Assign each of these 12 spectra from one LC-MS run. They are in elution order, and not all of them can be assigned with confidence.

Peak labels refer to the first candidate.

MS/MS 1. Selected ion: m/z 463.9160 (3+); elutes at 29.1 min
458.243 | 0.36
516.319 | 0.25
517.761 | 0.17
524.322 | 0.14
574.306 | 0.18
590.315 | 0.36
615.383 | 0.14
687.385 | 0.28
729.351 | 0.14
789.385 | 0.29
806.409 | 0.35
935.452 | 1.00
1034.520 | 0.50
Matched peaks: none made
Proposed peptides: no confident match

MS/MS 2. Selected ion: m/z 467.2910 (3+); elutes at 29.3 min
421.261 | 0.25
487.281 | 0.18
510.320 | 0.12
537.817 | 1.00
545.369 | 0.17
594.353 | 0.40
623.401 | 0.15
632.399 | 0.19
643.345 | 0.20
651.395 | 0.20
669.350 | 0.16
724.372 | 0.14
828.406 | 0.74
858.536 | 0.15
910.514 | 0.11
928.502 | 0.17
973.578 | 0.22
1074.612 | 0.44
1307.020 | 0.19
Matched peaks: 545.369 -> y5+ | 858.536 -> y7+ +QK(+57.02) | 973.578 -> y8+ +D | 487.281 -> y8++ | 1074.612 -> y9+ +T | 537.817 -> y9++ | 594.353 -> y10++ +I | 421.261 -> y7-NH3++
Proposed peptides:
* VLITDQK(+57.02)ITAIK [35%]
* other [65%]

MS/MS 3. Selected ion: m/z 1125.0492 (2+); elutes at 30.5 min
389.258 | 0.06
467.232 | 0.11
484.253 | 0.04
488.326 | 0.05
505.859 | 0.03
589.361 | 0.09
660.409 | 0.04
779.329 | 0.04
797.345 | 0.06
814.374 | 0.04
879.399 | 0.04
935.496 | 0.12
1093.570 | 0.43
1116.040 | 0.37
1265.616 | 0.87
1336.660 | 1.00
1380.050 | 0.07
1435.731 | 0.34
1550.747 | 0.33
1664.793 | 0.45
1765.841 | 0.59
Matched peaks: 389.258 -> y3+ +LTR | 488.326 -> y4+ +V | 589.361 -> y5+ +T | 660.409 -> y6+ +A | 935.496 -> y8+ +TC(+71.04) | 1093.570 -> y10+ +GT | 1265.616 -> y12+ +GD | 1336.660 -> y13+ +A | 1435.731 -> y14+ +V | 1550.747 -> y15+ +D | 1664.793 -> y16+ +N | 1765.841 -> y17+ +T | 484.253 -> b5+ | 814.374 -> b8+ +TND | 467.232 -> b5-NH3+ | 797.345 -> b8-NH3+ | 1116.040 -> prec-H2O++
Proposed peptides:
* QVANATNDVAGDGTTC(+71.04)ATVLTR [70%]
* other [30%]

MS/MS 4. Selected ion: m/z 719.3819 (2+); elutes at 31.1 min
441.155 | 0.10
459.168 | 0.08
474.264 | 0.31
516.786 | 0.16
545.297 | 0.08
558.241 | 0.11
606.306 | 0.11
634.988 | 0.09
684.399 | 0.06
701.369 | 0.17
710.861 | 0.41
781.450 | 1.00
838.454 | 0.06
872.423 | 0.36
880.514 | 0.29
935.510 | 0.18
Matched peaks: 474.264 -> y4+ | 684.399 -> y6+ +PI | 781.450 -> y7+ +P | 880.514 -> y8+ +V | 459.168 -> b4+ | 558.241 -> b5+ +V | 441.155 -> b4-H2O+ | 710.861 -> prec-NH3++
Proposed peptides:
* EAEEVVPPIPETK [90%]

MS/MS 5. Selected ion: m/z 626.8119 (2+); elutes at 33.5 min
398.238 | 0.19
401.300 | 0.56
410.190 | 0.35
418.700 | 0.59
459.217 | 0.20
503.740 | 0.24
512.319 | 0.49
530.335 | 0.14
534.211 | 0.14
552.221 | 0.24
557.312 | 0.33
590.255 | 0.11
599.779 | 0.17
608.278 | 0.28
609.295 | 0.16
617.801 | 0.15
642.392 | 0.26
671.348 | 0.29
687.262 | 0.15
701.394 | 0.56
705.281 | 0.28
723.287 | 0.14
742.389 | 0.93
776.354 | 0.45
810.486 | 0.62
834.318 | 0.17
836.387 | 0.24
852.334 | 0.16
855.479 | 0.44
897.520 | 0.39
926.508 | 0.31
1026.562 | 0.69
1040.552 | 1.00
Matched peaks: 530.335 -> y4+ | 701.394 -> y6+ +GN | 557.312 -> y10++ | 552.221 -> b5+ | 723.287 -> b7+ +GN | 852.334 -> b8+ +E | 512.319 -> y4-H2O+ | 534.211 -> b5-H2O+ | 705.281 -> b7-H2O+ | 834.318 -> b8-H2O+ | 617.801 -> prec-H2O++
Proposed peptides:
* DLAVEGNEIIR + an aluminium ion in place of three protons (+23.958 Da) (site open) [35%]
* other [65%]

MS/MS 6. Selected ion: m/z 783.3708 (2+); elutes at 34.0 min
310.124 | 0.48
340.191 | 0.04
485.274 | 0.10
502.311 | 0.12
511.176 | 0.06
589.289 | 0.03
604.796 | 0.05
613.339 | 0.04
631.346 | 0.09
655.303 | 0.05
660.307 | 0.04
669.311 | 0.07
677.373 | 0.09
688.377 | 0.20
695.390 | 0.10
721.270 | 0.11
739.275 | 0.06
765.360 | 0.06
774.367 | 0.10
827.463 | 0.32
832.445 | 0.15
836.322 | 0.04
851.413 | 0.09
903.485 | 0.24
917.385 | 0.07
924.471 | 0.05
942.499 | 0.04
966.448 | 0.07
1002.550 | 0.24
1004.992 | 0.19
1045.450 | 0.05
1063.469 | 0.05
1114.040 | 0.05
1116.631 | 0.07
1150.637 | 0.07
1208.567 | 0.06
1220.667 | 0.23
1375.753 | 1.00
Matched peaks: 631.346 -> y6+ | 827.463 -> y8+ +PV | 966.448 -> y9+ +D(+23.96) | 1208.567 -> y11+ +LE | 604.796 -> y11++ | 669.311 -> y12++ +E | 739.275 -> b6+ | 836.322 -> b7+ +P | 485.274 -> y5-NH3+ | 613.339 -> y6-H2O+ | 660.307 -> y12-H2O++ | 721.270 -> b6-H2O+ | 917.385 -> b8-H2O+ | 774.367 -> prec-H2O++
Proposed peptides:
* EVELEDPVENIGAK and an aluminium ion in place of three protons (+23.958 Da), position not fixed by the fragments [40%]
* other [60%]

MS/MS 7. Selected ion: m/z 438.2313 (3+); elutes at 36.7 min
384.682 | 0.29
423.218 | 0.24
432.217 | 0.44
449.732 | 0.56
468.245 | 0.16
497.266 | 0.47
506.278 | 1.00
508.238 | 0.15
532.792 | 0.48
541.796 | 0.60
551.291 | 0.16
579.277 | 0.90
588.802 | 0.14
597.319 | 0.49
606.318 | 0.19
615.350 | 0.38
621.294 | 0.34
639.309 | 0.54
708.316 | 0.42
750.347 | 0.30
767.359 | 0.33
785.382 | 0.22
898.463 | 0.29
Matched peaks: 785.382 -> y6+ | 898.463 -> y7+ +L | 449.732 -> y7++ | 506.278 -> y8++ +L | 541.796 -> y9++ +A | 606.318 -> y10++ +E | 639.309 -> y5-H2O+ | 384.682 -> y6-NH3++ | 532.792 -> y9-H2O++ | 508.238 -> internal-LLQE(+23.96)
Proposed peptides:
* TEALLQEPFLK + an aluminium ion in place of three protons (+23.958 Da) (site open) [90%]

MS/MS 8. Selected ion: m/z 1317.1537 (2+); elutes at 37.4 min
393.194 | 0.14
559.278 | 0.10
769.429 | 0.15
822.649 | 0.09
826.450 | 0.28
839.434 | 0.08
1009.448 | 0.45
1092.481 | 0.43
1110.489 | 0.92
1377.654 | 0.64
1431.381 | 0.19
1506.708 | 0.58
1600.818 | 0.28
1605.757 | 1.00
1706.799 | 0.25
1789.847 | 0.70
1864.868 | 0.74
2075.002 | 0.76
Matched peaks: 559.278 -> y6+ | 769.429 -> y8+ +PL | 826.450 -> y9+ +G | 393.194 -> b4+ | 1009.448 -> b9+ | 1110.489 -> b10+ +T | 1377.654 -> b13+ +PGI | 1506.708 -> b14+ +E | 1605.757 -> b15+ +V | 1706.799 -> b16+ +T | 1864.868 -> b18+ +TG | 2075.002 -> b20+ +PL | 1092.481 -> b10-H2O+ | 1789.847 -> b17-H2O+
Proposed peptides:
* TPGHPENFETPGIEVTTGPLGQGIAN [90%]

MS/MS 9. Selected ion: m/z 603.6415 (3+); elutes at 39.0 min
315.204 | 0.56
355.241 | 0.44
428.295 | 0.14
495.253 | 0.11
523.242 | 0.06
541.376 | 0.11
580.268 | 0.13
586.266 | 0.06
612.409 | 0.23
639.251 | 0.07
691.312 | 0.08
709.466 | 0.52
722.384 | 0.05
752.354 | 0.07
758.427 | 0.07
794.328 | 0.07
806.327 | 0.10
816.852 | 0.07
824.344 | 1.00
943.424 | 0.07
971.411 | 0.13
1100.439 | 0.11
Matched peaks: none made
Proposed peptides: unidentified

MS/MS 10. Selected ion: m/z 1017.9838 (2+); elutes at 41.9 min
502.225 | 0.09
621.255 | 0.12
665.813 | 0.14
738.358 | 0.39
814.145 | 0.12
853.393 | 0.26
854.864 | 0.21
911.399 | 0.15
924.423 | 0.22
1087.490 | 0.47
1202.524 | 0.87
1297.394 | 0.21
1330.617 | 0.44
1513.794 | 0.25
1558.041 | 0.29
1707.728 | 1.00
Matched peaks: 738.358 -> y5+ | 853.393 -> y6+ +D | 924.423 -> y7+ +A | 1087.490 -> y8+ +Y | 1202.524 -> y9+ +D | 1330.617 -> y10+ +K | 665.813 -> y10++ | 1707.728 -> y13+ +DDF
Proposed peptides:
* TIIDDFKDYADLC(+57.02)FE(+14.02)R [30%]
* TIIDDFKDYADLC(+57.02)FER(+14.02) [5%]
* other [65%]

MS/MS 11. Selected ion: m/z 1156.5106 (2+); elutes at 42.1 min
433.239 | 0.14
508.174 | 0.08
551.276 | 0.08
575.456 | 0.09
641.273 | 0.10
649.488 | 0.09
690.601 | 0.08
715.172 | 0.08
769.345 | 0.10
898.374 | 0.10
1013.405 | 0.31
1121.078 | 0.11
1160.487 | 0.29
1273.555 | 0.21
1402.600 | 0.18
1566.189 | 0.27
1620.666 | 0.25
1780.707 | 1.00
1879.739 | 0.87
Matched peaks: 641.273 -> y5+ | 769.345 -> y6+ +Q | 898.374 -> y7+ +E | 1013.405 -> y8+ +D | 1160.487 -> y9+ +F | 1273.555 -> y10+ +L | 1402.600 -> y11+ +E | 1620.666 -> y12+ +W(+31.99) | 1780.707 -> y13+ +C(+57.02) | 1879.739 -> y14+ +V | 433.239 -> b4+
Proposed peptides:
* VVSFVC(+57.02)W(+31.99)ELFDEQSDEYK [90%]

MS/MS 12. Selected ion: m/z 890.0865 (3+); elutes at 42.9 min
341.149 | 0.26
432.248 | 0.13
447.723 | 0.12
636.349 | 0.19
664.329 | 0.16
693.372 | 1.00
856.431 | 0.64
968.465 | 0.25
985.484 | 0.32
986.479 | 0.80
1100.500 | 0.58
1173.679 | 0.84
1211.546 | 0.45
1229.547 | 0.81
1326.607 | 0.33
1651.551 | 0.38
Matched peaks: 432.248 -> y4+ | 636.349 -> y6+ +GF | 693.372 -> y7+ +G | 856.431 -> y8+ +Y | 985.484 -> y9+ +E | 1100.500 -> y10+ +D | 1229.547 -> y11+ +E | 986.479 -> b8+ | 1326.607 -> b11+ +PQD | 1211.546 -> y11-H2O+ | 968.465 -> b8-H2O+ | 341.149 -> internal-PQD
Proposed peptides:
* VTVFHWDTPQDLEDEYGGFLSGR [90%]

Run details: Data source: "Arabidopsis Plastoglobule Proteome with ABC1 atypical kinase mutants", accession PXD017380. The biological source of the sample is Arabidopsis thaliana. Proteins were proteolysed with trypsin. Acquired on Q Exactive.